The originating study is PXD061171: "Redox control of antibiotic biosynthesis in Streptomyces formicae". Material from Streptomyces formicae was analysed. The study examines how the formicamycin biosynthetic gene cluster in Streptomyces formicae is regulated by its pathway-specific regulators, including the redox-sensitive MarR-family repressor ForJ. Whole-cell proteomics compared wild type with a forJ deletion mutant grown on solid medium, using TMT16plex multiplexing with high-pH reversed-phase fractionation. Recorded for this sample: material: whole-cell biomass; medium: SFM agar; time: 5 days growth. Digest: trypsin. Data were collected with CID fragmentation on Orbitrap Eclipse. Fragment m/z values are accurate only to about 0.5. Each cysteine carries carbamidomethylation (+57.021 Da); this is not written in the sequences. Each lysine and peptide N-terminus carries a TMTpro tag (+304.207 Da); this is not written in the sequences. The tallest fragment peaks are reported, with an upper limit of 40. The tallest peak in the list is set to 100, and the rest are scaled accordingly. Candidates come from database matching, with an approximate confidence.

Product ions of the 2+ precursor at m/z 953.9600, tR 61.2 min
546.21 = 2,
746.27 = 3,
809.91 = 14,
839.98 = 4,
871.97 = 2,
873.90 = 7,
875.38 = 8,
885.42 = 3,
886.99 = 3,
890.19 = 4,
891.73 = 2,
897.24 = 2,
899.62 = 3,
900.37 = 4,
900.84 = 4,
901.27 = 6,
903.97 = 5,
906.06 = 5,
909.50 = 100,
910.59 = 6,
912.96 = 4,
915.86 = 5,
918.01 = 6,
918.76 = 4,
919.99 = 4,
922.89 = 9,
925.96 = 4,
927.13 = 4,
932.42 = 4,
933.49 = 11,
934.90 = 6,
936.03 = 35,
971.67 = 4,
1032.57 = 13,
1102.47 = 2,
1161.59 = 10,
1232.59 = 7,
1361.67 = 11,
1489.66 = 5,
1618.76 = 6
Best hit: EWNAQVEAEQEQAA
Chance of being right: 99%
Alternatives: none
Calculated monoisotopic mass: 1905.9029 Da
Mass error: +1.3 ppm
Bond coverage: 8 of 13
Taxon: Streptomyces formicae
Identified fragments:
546.21 = 2 (y5+),
746.27 = 3 (y7+),
809.91 = 14 (unknown),
839.98 = 4 (unknown),
871.97 = 2 (unknown),
873.90 = 7 (unknown),
875.38 = 8 (y8+),
885.42 = 3 (unknown),
886.99 = 3 (unknown),
890.19 = 4 (unknown),
891.73 = 2 (unknown),
897.24 = 2 (unknown),
899.62 = 3 (unknown),
900.37 = 4 (unknown),
900.84 = 4 (unknown),
901.27 = 6 (unknown),
903.97 = 5 (unknown),
906.06 = 5 (unknown),
909.50 = 100 (unknown),
910.59 = 6 (unknown),
912.96 = 4 (unknown),
915.86 = 5 (unknown),
918.01 = 6 (unknown),
918.76 = 4 (unknown),
919.99 = 4 (unknown),
922.89 = 9 (unknown),
925.96 = 4 (unknown),
927.13 = 4 (unknown),
932.42 = 4 (unknown),
933.49 = 11 (b5+),
934.90 = 6 (unknown),
936.03 = 35 (unknown),
971.67 = 4 (unknown),
1032.57 = 13 (b6+),
1102.47 = 2 (y10+),
1161.59 = 10 (b7+),
1232.59 = 7 (b8+),
1361.67 = 11 (b9+),
1489.66 = 5 (b10+),
1618.76 = 6 (b11+)